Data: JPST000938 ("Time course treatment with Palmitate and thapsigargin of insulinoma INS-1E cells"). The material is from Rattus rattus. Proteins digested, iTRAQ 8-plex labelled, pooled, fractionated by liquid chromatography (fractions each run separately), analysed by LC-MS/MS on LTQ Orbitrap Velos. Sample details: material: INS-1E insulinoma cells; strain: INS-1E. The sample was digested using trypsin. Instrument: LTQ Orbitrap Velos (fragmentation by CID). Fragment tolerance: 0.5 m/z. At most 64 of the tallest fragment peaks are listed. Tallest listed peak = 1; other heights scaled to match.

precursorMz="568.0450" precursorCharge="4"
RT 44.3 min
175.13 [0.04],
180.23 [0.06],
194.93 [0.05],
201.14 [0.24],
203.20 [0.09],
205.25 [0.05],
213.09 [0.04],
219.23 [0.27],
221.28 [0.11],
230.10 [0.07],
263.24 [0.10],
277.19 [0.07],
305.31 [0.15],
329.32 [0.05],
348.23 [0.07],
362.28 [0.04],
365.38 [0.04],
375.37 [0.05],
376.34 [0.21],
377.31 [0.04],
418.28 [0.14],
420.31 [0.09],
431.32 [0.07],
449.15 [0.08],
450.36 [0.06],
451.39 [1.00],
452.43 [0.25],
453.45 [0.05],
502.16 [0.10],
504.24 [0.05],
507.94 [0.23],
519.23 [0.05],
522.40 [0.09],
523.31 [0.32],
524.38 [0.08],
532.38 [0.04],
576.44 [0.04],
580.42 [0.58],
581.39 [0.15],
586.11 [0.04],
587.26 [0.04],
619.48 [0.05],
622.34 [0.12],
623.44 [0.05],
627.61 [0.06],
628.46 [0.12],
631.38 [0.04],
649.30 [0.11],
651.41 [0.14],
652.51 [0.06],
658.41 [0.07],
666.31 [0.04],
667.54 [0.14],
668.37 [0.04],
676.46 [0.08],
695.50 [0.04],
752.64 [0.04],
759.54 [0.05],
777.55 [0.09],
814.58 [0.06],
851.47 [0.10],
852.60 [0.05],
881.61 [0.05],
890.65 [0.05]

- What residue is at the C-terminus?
  Lysine (K).

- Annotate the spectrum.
  348.23	a1
376.34	b1
377.31	b1 iso1
451.39	y1
452.43	y1 iso1
507.94	b6 2+
523.31	b2
524.38	b2 iso1
580.42	y2
581.39	y2 iso1
622.34	b3
623.44	b3 iso1
628.46	y9 2+
651.41	y3
652.51	y3 iso1
851.47	b5
852.60	b5 iso1
881.61	y5

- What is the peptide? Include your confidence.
  [iTRAQ8plex]-AFVDNYGVAM[Oxidation]ETAEK[iTRAQ8plex]
Confidence: 0.99

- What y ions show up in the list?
  y1, y2, y3, y5 and y9.

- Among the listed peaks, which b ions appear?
  b1, b2, b3, b5 and b6.

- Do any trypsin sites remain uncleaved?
  Missed sites: 0.